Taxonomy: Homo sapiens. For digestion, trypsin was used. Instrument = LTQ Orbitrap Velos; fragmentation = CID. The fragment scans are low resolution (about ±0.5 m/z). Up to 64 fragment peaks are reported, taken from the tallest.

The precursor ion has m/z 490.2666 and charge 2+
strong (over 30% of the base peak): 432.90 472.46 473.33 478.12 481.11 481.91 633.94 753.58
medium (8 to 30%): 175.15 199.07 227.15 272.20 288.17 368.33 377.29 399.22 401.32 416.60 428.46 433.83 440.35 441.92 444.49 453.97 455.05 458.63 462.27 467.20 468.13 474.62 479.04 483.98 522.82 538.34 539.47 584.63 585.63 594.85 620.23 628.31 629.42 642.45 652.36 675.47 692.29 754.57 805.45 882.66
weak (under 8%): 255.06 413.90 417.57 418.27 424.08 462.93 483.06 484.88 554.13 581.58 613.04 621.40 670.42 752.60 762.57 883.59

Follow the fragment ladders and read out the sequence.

Precursor record: m/z 490.2666 | charge 2+ | neutral mass 978.519 Da.

From the C-terminus, the y series, with water plus one proton (19.018) as its origin:
y1 175.15: +156.13 = R
y2 288.17: +113.02 = L/I
y3 401.32: +113.15 = L/I
y4 538.34: +137.02 = H
y5 652.36: +114.02 = N
y6 753.58: +101.22 = T
y7 882.66: +129.08 = E
Last y ion to whole peptide (MH+): 96.87 = P

b ladder, starting at 1.007 for a proton, read from the N-terminus:
b2 227.15: +226.14 = possibly E + P, or L/I + L/I
b? 692.29: +465.14 = an open gap
b? 805.45: +113.16 = L/I
The whole peptide (MH+ - H2O) lies 156.07 above the last b ion, matching R

With a calculated mass of 978.525 Da, PETNHLIR is the matched peptide. The ladders do not distinguish L from I.

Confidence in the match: 99%
Assignments:
ion	m/z
y1+	175.15
y2+	288.17
y3+	401.32
y4+	538.34
y5+	652.36
y6+	753.58
y6++	377.29
y7+	882.66
b2+	227.15
b6+	692.29
b7+	805.45
y7-H2O++	432.90
b4-H2O+	424.08
a2+	199.07
p-H2O++	481.11
y6+ 13C	754.57
y7+ 13C	883.59